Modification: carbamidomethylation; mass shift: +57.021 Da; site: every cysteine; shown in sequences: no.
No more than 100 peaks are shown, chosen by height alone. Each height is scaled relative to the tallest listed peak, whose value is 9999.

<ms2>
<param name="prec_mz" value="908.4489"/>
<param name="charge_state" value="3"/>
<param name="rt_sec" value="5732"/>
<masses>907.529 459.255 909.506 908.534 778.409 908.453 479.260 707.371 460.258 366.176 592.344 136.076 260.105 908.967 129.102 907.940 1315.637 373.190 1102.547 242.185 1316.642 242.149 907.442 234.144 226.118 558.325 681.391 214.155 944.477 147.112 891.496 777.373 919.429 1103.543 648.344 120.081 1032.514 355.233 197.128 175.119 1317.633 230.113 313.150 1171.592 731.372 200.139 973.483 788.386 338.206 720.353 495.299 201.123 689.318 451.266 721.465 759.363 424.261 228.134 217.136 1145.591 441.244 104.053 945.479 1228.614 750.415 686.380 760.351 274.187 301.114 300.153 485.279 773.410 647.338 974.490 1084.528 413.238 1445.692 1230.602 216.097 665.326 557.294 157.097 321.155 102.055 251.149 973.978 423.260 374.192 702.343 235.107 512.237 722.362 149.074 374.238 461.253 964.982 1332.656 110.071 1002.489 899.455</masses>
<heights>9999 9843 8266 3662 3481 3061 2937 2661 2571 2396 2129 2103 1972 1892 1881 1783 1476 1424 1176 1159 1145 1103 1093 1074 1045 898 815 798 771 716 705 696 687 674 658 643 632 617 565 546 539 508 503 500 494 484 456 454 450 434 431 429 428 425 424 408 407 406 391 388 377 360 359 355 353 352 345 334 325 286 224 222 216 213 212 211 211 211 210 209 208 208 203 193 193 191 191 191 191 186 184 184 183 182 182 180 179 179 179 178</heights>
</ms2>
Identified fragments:
147.112 y_1 +K
234.144 y_2 +S
459.255 y_4 +PQ
558.325 y_5 +V
686.380 y_6 +Q
773.410 y_7 +S
944.477 y_9 +GN
1102.547 y_11 +GT
1230.602 y_12 +Q
973.483 y_19^2+
242.149 b_2 +QL
355.233 b_3 +L
557.294 b_5 +SD
720.353 b_6 +Y
777.373 b_7 +G
1171.592 b_11
1228.614 b_12 +G
129.102 y_1-H2O
441.244 y_4-H2O
1084.528 y_11-H2O
338.206 b_3-NH3
702.343 b_6-H2O
759.363 b_7-H2O
760.351 b_7-NH3
214.155 a_2
216.097 int. GTG
313.150 int. PQS
136.076 imm(Y)
460.258 y_4 iso1
945.479 y_9 iso1
973.978 y_19^2+ iso1
1103.543 y_11 iso1
Rank 1: QLLSDYGPPSLGYTQGTGNSQVPQSK picked at isotope +1
Match probability: 90%
Calculated monoisotopic mass: 2721.3246 Da; Matched intensity: 31%; From protein: Cyclin-dependent kinase 2-associated protein 1 (CDK2AP1, O14519); Observed mass: 2722.325 Da (M+1 peak); Order not fixed by the main ion series: Q1-L2, S4-D5, P8-L11, Y13-T14, G16-T17, G18-N19, P23-Q24

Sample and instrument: This sample is of Homo sapiens origin. The sample: method: strong cation exchange fractionation; extract: strong cation exchange peptide fraction; fraction: SCX fraction 4. enzyme=trypsin. Spectra were acquired by HCD fragmentation.